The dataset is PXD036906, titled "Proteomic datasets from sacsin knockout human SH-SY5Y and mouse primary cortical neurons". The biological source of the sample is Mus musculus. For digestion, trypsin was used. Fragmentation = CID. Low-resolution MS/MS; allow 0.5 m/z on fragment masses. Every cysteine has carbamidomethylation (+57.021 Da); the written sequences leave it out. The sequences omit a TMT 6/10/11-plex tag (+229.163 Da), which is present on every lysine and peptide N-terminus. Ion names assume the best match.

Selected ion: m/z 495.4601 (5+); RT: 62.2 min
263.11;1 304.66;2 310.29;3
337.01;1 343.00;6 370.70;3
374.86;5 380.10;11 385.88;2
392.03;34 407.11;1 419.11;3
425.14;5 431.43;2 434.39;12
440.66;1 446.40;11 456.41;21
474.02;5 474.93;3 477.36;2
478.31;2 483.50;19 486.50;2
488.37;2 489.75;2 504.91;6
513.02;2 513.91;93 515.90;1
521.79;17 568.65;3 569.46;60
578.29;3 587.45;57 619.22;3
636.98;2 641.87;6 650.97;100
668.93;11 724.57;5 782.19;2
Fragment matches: y(3) +SRK = 619.22; y(5)++ +YE = 456.41; y(7)++ +FD = 587.45; y(7)+++ = 392.03; y(8)++ +Y = 668.93; y(8)+++ = 446.40; b(2) +HF = 513.91; b(7)++ = 569.46; b(8)+++ +Y = 434.39; b(10)+++ +FD = 521.79; b(3) or b(8)++ = 650.97
Shortlist:
#1 HFHPLFEYFDYESRK (confidence 99%)
Modifications: only the fixed ones
Formula: C113[13C]8H167N25[15N]2O29
Error: +0.4 ppm
Explained intensity: 79%
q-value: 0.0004
Residues the ladder does not order: H1-F2, H3-E7, F9-D10, Y11-E12, S13-K15